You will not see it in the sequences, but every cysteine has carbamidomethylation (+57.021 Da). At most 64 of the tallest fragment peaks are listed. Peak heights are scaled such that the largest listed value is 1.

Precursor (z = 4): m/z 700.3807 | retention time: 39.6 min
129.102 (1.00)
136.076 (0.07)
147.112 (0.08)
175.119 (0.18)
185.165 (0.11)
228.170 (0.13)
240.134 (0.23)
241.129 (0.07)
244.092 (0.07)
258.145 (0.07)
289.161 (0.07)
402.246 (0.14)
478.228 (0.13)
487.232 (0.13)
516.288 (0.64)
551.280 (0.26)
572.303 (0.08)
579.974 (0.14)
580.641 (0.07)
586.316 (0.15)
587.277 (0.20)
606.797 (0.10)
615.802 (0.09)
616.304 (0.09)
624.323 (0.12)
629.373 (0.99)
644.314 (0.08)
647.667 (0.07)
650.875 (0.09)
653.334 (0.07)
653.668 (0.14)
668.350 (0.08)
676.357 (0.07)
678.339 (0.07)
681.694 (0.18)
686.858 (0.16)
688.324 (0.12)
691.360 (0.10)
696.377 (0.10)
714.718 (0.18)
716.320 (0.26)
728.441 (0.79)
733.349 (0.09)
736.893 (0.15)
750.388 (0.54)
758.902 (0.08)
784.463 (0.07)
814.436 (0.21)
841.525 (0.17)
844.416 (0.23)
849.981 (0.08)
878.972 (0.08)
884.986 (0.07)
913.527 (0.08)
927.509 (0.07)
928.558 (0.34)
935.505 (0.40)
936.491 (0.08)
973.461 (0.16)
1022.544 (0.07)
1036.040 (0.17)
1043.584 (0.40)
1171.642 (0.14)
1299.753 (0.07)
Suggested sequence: TREAEEKEKEGIVKQDSLVINLNR
Confidence in the match: 0.99
Molecular formula: C118H204N36O42
Monoisotopic mass: 2797.4934 Da
Intensity explained: 65%
Protein's organism: Homo sapiens
Observed mass: 2797.494 Da
Matched peaks:
175.119: y1
228.170: internal VK
240.134: internal EK-H2O
241.129: b2-NH3
244.092: internal QD
258.145: internal EK
289.161: y2
402.246: y3
478.228: b8-H2O++
487.232: b8++
516.288: y4
551.280: b9++
587.277: b5
606.797: b10-H2O++
615.802: b10++
616.304: b10++ isotope
624.323: b16+++
629.373: y5
644.314: b11++
653.334: b17+++
653.668: b17+++ isotope
688.324: a6
716.320: b6
728.441: y6
750.388: b13++
814.436: b14++
841.525: y7
844.416: b7
913.527: y16++
928.558: y8
973.461: b8
1036.040: b18++
1043.584: y9
1171.642: y10

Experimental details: The specimen is from Homo sapiens. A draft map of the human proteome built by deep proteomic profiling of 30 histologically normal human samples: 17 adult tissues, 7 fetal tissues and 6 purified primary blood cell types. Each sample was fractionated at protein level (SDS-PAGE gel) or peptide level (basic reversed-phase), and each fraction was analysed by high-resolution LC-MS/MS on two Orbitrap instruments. Conditions of this sample: clinical group: histologically normal; time: fetal; material: ovary; extract: basic reversed-phase peptide fractionation; method: basic reversed-phase fractionation, LTQ Orbitrap Elite; fraction: 08. Proteolysis: trypsin. Dissociation method: HCD.